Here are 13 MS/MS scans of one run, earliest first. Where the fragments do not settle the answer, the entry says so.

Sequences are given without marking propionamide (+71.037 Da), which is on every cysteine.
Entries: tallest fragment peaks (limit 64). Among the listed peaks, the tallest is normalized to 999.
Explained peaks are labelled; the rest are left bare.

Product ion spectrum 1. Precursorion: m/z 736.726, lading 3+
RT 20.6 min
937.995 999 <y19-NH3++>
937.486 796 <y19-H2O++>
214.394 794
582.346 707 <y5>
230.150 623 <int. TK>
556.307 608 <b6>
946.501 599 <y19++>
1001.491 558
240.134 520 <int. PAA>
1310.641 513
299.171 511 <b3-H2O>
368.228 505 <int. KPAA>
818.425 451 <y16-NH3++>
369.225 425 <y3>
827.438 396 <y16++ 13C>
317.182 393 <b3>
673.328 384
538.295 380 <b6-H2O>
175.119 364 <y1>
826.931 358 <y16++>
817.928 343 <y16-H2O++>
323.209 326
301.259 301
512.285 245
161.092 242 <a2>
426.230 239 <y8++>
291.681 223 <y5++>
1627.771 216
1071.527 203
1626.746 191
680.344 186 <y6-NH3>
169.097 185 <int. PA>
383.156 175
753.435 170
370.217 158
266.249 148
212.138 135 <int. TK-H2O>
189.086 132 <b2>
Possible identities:
  STKPAAPPPRPGAEGPDGRPPR 90%

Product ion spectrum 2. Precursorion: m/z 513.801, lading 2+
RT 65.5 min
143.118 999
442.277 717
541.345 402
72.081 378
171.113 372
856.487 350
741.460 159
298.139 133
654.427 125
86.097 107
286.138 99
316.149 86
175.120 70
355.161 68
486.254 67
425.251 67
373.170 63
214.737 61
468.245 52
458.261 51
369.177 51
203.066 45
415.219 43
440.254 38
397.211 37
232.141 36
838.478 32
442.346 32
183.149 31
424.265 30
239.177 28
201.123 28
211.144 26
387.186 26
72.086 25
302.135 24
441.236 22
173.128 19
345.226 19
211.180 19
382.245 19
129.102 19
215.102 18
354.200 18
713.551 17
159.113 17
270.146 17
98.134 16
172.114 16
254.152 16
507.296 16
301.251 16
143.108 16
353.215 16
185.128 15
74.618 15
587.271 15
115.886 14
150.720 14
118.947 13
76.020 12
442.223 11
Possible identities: unidentified

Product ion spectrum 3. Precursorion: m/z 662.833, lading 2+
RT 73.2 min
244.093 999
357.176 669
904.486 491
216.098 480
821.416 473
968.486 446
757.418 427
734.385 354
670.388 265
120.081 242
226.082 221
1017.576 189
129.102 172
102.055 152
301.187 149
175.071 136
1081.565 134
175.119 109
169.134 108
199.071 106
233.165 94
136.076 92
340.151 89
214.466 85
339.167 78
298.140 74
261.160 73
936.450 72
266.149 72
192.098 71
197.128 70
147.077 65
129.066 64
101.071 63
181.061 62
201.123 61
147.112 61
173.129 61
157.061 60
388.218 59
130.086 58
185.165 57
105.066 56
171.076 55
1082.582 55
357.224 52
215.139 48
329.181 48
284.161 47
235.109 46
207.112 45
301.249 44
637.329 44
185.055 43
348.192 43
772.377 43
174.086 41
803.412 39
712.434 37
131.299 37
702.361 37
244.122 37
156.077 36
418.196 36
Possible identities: unassigned

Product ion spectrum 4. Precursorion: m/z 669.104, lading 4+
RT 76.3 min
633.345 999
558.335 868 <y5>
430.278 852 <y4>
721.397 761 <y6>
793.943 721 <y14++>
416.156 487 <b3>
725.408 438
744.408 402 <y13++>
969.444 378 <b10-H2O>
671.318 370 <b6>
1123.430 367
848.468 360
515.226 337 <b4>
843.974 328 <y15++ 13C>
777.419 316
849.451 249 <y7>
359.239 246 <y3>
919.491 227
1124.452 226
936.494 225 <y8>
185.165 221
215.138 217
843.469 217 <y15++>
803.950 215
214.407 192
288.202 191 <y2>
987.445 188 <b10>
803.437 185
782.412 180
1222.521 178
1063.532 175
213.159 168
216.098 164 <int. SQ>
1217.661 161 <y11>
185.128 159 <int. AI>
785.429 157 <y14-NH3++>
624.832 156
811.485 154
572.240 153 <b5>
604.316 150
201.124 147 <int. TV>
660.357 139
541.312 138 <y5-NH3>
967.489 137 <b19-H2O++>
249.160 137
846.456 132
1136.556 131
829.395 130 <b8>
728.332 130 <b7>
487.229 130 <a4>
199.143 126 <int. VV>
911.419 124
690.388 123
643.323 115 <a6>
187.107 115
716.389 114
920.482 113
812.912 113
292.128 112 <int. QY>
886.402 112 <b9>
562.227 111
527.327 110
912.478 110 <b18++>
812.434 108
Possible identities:
  YDHVGVGTGTVVNRPAISQYQAAIR picked at isotope +1 99%

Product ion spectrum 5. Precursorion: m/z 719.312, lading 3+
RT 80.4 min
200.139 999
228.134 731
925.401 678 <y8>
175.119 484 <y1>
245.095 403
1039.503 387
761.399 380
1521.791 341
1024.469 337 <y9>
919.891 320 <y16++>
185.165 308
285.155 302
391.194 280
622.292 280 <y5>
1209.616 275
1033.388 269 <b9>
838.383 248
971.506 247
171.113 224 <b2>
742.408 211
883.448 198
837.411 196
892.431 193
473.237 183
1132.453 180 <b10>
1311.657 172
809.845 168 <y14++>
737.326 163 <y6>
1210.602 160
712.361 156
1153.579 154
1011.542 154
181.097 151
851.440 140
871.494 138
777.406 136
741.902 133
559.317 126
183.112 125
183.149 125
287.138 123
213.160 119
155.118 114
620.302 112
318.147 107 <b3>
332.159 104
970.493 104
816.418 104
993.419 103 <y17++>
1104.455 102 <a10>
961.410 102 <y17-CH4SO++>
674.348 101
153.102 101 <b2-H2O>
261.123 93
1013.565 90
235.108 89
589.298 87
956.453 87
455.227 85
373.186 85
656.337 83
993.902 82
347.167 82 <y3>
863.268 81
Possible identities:
  GIM[Oxidation]GYTEDQVVSTDFQGDR with a sodium ion in place of a proton (+21.982 Da) (unlocalised) 90%

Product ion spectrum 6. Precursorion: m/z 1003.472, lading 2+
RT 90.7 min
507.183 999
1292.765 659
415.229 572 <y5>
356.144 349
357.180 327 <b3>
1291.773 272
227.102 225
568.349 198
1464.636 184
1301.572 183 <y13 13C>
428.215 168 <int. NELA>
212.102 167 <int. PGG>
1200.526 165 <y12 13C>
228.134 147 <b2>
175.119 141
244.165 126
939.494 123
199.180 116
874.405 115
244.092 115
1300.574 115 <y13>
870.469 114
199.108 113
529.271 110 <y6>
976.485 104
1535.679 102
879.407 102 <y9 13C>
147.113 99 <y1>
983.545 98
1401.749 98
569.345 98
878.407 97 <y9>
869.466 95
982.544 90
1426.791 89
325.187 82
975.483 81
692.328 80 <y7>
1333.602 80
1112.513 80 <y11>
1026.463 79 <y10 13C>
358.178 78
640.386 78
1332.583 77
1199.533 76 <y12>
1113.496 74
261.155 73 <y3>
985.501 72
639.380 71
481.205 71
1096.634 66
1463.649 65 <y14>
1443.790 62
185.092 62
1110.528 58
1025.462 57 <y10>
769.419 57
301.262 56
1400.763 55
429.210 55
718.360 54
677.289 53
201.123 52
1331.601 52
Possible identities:
  INELAYTSSFGEYNPGGGK picked at isotope +2 98%

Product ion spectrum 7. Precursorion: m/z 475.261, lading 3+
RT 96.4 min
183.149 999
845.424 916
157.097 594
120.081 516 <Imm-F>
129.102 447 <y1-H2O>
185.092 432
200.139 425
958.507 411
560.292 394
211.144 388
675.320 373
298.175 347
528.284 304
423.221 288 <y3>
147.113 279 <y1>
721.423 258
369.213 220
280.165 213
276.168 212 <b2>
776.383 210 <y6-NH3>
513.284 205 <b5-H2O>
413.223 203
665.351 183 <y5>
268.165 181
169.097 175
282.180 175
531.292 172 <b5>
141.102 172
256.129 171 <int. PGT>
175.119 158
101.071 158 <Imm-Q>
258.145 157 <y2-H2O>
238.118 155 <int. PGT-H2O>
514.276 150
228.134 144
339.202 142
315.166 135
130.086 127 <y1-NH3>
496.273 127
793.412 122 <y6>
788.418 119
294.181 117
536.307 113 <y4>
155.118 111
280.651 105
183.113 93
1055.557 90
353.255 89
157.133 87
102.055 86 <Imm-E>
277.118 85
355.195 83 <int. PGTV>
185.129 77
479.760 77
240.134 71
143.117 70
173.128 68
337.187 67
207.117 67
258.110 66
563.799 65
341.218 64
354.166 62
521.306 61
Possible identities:
  KFPGTVQELFEK picked at isotope +1 99%

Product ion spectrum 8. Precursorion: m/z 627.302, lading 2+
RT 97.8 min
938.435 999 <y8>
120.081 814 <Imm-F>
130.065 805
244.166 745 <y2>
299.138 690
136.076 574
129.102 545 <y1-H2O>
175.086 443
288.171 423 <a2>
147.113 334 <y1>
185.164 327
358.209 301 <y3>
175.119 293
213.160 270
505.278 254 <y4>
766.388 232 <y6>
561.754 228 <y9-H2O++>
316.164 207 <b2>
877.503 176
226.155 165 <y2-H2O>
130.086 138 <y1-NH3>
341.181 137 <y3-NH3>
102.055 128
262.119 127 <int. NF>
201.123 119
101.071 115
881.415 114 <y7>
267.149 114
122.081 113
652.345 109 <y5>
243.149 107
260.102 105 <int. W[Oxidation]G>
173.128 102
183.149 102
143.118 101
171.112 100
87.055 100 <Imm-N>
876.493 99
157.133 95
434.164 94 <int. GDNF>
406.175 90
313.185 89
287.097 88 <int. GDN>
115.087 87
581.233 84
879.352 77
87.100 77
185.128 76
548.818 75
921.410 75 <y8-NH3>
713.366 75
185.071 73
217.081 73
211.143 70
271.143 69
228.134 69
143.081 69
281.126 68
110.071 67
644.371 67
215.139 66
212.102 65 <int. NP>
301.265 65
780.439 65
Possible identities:
  LW[Oxidation]GDNFFNPK 75%

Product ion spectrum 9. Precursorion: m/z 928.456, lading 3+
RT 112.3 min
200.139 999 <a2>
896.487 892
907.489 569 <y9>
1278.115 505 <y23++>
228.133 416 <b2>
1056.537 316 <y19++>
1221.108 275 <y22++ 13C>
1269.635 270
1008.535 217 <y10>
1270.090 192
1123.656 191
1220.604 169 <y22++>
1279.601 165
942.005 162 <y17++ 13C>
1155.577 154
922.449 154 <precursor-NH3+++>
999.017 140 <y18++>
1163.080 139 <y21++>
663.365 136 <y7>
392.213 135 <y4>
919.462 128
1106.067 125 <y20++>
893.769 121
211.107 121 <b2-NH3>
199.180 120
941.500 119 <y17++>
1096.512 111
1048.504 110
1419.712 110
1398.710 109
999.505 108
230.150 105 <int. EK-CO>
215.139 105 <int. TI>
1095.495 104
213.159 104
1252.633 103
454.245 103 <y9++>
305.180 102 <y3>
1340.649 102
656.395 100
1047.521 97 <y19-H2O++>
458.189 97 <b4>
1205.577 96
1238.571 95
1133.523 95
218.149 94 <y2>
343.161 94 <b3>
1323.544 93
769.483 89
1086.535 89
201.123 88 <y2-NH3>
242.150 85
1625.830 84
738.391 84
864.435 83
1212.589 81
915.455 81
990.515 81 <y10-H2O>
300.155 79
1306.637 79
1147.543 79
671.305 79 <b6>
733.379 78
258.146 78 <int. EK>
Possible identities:
  NLDDNVDDEKLREAFTPFGTISSAK picked at isotope +1 99%

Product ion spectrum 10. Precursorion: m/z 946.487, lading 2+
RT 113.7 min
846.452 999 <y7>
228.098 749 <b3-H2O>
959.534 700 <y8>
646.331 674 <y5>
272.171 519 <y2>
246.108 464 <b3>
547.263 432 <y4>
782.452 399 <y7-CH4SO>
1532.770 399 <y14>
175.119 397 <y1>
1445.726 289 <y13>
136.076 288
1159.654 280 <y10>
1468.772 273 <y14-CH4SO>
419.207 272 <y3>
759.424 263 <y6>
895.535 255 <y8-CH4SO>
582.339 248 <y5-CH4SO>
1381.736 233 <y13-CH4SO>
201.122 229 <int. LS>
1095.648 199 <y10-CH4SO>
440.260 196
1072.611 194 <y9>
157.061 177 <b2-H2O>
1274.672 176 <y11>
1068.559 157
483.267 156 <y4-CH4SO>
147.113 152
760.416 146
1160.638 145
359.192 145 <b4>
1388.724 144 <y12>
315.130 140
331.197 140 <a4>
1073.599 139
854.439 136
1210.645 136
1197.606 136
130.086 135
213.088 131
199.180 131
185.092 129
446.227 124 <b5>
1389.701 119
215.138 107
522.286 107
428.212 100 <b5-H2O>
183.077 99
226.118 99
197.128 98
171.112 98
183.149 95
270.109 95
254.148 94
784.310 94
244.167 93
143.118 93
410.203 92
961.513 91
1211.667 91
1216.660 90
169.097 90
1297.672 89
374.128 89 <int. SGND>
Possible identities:
  SSALSGNDSLLSIVQM[Oxidation]PR picked at isotope +1 99%

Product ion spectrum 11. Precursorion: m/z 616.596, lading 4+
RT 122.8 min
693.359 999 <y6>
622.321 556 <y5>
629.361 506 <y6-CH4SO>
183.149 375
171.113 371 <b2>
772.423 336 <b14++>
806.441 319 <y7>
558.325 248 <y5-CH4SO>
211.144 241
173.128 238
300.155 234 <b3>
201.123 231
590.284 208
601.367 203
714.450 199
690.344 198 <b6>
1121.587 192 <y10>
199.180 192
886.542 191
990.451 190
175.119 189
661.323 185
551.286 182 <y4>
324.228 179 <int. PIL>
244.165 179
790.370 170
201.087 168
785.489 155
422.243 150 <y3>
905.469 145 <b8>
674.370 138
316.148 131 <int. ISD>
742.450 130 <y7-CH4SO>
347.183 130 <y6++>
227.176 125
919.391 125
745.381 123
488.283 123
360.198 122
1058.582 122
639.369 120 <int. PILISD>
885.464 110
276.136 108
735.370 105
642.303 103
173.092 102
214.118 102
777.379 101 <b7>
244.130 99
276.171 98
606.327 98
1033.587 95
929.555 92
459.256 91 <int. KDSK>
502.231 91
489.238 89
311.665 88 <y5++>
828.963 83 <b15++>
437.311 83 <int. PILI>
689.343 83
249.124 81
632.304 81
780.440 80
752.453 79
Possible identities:
  GIEFKDSKPILISDLLAAEM[Oxidation]KK picked at isotope +1 99%

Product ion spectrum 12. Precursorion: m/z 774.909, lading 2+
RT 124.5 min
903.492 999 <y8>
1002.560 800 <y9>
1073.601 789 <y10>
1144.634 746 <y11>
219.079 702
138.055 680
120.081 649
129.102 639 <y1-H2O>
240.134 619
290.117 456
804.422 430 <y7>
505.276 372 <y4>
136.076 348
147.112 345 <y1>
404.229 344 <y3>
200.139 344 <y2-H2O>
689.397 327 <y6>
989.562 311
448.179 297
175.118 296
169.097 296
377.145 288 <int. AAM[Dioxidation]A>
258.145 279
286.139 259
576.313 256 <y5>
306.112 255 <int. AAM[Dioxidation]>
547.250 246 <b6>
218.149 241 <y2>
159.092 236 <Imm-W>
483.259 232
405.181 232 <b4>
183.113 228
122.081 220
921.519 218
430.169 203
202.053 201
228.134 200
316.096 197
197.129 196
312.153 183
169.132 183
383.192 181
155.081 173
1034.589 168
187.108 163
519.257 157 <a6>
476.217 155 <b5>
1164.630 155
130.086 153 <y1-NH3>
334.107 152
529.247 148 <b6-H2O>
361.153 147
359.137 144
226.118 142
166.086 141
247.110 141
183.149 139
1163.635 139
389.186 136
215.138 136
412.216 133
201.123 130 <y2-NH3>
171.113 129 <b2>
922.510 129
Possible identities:
  VAAM[Dioxidation]AAVVDLATWAK 90%

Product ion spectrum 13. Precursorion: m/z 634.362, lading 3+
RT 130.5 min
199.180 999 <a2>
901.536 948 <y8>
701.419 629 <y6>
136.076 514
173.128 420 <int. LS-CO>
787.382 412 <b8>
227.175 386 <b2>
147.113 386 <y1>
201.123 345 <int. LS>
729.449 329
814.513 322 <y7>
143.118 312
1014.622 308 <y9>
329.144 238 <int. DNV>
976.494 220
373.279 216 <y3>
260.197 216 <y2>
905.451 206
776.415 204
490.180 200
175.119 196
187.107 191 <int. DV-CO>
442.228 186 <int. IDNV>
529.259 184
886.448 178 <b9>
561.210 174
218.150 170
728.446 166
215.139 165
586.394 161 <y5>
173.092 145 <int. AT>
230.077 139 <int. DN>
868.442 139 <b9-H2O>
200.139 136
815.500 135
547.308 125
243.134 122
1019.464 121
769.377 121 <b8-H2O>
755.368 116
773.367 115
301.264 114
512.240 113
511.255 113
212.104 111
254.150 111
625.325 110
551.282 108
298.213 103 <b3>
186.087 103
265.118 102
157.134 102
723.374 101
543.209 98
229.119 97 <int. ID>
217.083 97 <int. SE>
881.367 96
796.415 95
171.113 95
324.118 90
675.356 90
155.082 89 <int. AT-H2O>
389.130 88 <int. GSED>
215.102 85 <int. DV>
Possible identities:
  LIATGSEDVLSIDNVILK picked at isotope +1 99%

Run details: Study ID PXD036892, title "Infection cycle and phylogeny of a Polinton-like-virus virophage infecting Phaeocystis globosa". The study isolates and characterises a virophage (PgVV-14T) that co-infects the alga Phaeocystis globosa together with the giant virus PgV-14T. Proteomics was done on purified viral particles, a virophage-only lysate, and infected versus control cells at early, middle and late infection (4, 6 and 8 h). Experimental condition: method: Q Exactive HF. Protein digestion was performed with trypsin. Frag. method: HCD.